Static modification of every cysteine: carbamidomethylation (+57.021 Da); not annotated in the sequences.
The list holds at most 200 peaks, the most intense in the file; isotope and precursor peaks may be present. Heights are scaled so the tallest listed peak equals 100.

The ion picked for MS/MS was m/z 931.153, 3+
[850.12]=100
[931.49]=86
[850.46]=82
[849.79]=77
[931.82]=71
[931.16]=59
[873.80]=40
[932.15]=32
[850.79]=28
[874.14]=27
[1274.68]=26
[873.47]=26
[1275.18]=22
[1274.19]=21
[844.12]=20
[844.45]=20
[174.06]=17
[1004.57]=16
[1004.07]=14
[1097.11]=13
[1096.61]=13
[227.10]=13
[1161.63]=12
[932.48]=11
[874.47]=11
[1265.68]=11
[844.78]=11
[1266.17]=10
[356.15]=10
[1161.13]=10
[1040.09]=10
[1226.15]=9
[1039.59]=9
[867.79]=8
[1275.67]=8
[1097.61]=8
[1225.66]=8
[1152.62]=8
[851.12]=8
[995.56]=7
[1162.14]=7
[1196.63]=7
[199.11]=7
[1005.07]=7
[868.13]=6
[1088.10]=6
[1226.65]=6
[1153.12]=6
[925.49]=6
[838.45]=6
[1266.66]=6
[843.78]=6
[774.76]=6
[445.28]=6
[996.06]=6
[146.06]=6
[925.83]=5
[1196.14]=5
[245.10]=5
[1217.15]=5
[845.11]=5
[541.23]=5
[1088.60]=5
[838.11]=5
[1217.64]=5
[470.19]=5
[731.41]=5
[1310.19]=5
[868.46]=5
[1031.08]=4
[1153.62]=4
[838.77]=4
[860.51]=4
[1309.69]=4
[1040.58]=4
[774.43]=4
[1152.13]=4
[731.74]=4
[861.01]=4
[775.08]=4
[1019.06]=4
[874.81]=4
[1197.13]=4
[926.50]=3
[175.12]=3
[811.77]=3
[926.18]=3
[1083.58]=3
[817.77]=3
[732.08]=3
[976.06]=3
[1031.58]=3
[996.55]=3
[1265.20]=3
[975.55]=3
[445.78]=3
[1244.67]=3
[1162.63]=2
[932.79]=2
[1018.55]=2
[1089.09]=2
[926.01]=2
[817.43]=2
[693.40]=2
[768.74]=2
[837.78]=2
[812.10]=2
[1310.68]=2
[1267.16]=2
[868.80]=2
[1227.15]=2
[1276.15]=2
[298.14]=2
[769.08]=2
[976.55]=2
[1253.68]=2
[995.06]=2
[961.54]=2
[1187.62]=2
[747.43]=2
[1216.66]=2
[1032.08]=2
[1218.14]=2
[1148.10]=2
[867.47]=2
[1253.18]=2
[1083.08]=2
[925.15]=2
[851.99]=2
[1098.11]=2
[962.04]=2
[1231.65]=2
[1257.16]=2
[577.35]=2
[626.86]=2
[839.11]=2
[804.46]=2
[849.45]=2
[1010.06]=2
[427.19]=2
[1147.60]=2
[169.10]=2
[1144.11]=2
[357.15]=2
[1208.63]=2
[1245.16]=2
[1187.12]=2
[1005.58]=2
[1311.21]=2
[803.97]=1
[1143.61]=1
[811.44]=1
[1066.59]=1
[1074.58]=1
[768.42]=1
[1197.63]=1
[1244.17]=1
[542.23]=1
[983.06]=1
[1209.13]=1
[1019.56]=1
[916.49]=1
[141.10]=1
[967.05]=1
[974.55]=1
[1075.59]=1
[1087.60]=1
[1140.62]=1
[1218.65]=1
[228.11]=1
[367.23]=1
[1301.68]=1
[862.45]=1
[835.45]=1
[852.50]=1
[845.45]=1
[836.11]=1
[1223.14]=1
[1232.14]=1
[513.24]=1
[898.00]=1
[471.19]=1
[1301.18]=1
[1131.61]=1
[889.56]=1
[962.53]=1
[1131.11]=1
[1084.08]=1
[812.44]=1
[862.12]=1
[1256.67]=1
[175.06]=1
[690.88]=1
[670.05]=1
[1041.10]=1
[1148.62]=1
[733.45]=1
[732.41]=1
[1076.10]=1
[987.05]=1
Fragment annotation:
mz,ion
175.12,y1 +R
577.35,y5
733.45,y6 +R
367.23,y6²⁺
889.56,y7 +R
445.28,y7²⁺
626.86,y10²⁺ +SFE
690.88,y11²⁺ +Q
747.43,y12²⁺ +L
803.97,y13²⁺ +L
860.51,y14²⁺ +L
975.55,y16²⁺ +TE
1004.07,y17²⁺ +G
1039.59,y18²⁺ +A
1096.61,y19²⁺ +N
1161.13,y20²⁺ +E
1225.66,y21²⁺ +E
1274.19,y22²⁺ +P
849.79,y22³⁺
1309.69,y23²⁺ +A
873.47,y23³⁺
174.06,b1 +[Acetyl]-M
245.10,b2 +A
851.99,y14-NH3²⁺
967.05,y16-NH3²⁺
995.06,y17-H2O²⁺
995.56,y17-NH3²⁺
1031.08,y18-NH3²⁺
1087.60,y19-H2O²⁺
1088.10,y19-NH3²⁺
1152.13,y20-H2O²⁺
1152.62,y20-NH3²⁺
1216.66,y21-H2O²⁺
1217.15,y21-NH3²⁺
1265.68,y22-NH3²⁺
1301.18,y23-NH3²⁺
146.06,a1
925.15,precursor-H2O³⁺
925.49,precursor-NH3³⁺
931.16,precursor³⁺
298.14,internal APE
356.15,internal PEE
427.19,internal APEE
470.19,internal PEEN
541.23,internal PEENA
175.06,b1 13C
357.15,internal PEE 13C
445.78,y7²⁺ 13C
471.19,internal PEEN 13C
542.23,internal PEENA 13C
850.12,y22³⁺ 13C
850.46,y22³⁺ 13C2
850.79,y22³⁺ 13C3
861.01,y14²⁺ 13C
873.80,y23³⁺ 13C
874.14,y23³⁺ 13C2
874.47,y23³⁺ 13C3
931.49,precursor³⁺ 13C
931.82,precursor³⁺ 13C2
932.15,precursor³⁺ 13C3
976.06,y16²⁺ 13C
996.06,y17-NH3²⁺ 13C
996.55,y17-NH3²⁺ 13C2
1004.57,y17²⁺ 13C
1005.07,y17²⁺ 13C2
1005.58,y17²⁺ 13C3
1031.58,y18-NH3²⁺ 13C
1032.08,y18-NH3²⁺ 13C2
1040.09,y18²⁺ 13C
1088.60,y19-NH3²⁺ 13C
1097.11,y19²⁺ 13C
1097.61,y19²⁺ 13C2
1098.11,y19²⁺ 13C3
1153.12,y20-NH3²⁺ 13C
1153.62,y20-NH3²⁺ 13C2
1161.63,y20²⁺ 13C
1162.14,y20²⁺ 13C2
1162.63,y20²⁺ 13C3
1217.64,y21-NH3²⁺ 13C
1218.14,y21-NH3²⁺ 13C2
1218.65,y21-NH3²⁺ 13C3
1226.15,y21²⁺ 13C
1226.65,y21²⁺ 13C2
1227.15,y21²⁺ 13C3
1266.17,y22-NH3²⁺ 13C
1266.66,y22-NH3²⁺ 13C2
1267.16,y22-NH3²⁺ 13C3
1274.68,y22²⁺ 13C
1275.18,y22²⁺ 13C2
1301.68,y23-NH3²⁺ 13C
1310.19,y23²⁺ 13C
1310.68,y23²⁺ 13C2
Potential peptides:
  [Acetyl]-MAPEENAGTELLLQSFERRFLAAR (high)
Chemical formula: C122H195N35O38S
Matched intensity: 76%
Bond coverage: 17 of 23
Protein's organism: Homo sapiens
Observed mass: 2790.437 Da

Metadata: This one is from Homo sapiens. Proteins were digested with trypsin. Spectra were acquired by HCD fragmentation.